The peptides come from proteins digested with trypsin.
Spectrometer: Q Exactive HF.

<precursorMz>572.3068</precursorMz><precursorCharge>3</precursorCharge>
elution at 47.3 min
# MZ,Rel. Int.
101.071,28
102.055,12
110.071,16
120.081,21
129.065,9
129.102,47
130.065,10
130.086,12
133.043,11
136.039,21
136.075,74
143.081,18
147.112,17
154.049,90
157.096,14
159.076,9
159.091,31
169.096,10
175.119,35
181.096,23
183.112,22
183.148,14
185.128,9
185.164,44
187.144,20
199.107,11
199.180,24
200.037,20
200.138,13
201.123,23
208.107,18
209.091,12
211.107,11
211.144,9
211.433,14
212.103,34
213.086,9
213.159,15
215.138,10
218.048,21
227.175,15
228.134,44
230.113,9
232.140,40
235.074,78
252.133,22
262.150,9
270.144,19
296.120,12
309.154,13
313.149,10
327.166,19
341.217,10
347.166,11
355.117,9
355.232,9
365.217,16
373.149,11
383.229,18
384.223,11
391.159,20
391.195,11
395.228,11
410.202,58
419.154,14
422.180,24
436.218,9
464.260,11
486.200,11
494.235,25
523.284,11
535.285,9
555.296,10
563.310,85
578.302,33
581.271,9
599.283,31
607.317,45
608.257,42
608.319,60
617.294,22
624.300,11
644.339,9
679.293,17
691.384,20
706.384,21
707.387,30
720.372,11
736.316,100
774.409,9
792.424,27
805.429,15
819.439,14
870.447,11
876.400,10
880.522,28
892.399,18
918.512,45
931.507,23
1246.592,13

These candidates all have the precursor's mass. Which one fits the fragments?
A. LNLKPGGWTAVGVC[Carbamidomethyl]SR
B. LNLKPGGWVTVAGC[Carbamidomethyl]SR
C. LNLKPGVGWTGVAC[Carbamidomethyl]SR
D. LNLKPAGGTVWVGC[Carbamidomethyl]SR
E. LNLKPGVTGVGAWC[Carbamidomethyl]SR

E
The matched b and y ions number 6 for A, 6 for B, 6 for C, 6 for D and 11 for E.

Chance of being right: 99%
What each peak is:
175.12 → y1
262.15 → y2
422.18 → y3
608.26 → y4
679.29 → y5
736.32 → y6
892.40 → y8
1246.59 → y12
228.13 → b2
341.22 → b3
880.52 → b9
296.12 → y4-NH3(2+)
211.11 → b2-NH3
200.14 → a2
133.04 → Imm-C(cam)
159.09 → Imm-W
Probably co-isolated: EGSYVLFDGR, charge 2, m/z 571.78; its peaks: y2 232.14, y3 347.17, y4 494.24, y5 607.32, y6 706.38